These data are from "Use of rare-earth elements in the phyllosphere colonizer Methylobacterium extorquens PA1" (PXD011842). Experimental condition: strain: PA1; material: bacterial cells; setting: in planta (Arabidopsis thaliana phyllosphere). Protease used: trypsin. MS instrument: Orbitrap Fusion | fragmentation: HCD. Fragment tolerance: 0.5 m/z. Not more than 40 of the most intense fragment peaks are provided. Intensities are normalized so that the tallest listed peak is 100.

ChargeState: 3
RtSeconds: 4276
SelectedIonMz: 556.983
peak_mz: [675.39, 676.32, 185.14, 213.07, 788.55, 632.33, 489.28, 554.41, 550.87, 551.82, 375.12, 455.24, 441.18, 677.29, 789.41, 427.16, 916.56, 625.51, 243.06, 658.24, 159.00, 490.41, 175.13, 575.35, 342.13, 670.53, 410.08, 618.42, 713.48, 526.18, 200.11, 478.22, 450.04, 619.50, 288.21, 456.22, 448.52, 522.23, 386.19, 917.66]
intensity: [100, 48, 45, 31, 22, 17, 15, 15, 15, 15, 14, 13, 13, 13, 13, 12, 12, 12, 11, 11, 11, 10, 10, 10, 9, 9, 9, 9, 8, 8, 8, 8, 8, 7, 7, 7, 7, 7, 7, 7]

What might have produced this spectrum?
LVLEVAQQLGENTVR 0.99

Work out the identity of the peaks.
175.13 (y1), 185.14 (a2), 213.07 (b2), 375.12 (y3), 441.18 (b8^2), 455.24 (b4), 489.28 (y4), 554.41 (b5), 618.42 (y5), 625.51 (b6), 658.24 (y6-NH3), 675.39 (y6), 676.32 (y6+i), 788.55 (y7), 789.41 (y7+i), 916.56 (y8), 917.66 (y8+i)